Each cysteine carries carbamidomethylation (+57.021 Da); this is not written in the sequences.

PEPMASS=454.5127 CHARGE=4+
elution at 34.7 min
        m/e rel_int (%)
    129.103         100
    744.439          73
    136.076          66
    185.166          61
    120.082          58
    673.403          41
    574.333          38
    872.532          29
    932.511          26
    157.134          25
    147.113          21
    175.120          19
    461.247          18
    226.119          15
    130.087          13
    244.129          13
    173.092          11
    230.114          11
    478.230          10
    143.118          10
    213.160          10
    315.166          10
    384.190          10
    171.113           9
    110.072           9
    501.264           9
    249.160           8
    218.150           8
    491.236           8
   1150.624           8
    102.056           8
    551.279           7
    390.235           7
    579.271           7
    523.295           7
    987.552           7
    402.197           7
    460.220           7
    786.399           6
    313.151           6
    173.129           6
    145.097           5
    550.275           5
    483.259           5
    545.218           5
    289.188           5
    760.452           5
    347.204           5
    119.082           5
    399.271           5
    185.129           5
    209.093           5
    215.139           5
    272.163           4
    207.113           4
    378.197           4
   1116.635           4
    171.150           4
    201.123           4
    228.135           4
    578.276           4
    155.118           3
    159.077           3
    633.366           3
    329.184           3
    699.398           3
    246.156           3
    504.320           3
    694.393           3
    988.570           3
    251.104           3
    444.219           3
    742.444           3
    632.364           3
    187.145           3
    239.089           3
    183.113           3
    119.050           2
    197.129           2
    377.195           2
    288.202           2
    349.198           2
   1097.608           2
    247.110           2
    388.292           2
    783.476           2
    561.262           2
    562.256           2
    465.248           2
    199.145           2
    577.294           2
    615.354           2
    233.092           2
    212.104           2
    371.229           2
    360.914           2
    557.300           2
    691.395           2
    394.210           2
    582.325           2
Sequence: TQTAVVVAIGDDKEKIK, probability 90%
Elemental formula: C79H139N21O27 | Calculated monoisotopic mass: 1814.0149 Da | Matched intensity: 24% | Neutral mass: 1814.022 Da
Assignments: y1 = 147.113; y3 = 388.292; y6 = 760.452; y8 = 932.511; y9++ = 523.295; y9+++ = 349.198; y10 = 1116.635; b2 = 230.114; b4 = 402.197; b5 = 501.264; b7 = 699.398; y1-H2O = 129.103; y1-NH3 = 130.087; y6-H2O = 742.444; b2-H2O = 212.104; b3-H2O = 313.151; b4-H2O = 384.190; b5-H2O = 483.259; b6-H2O = 582.325; imm E = 102.056
Likely interfering peptide: VIYDKAVLNTAR, charge 3, m/z 454.93; its peaks: y1 = 175.120; b2 = 213.160; y2 = 246.156; y3 = 347.204; y4 = 461.247; y8 = 872.532; y9 = 987.552; y10 = 1150.624

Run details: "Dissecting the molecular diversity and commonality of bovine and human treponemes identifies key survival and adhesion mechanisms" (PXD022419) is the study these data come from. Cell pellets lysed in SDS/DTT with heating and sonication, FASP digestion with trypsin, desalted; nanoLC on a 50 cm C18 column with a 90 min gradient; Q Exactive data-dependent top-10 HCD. Experimental condition: material: cell pellet. Enzyme: trypsin. Analysis was carried out on Q Exactive.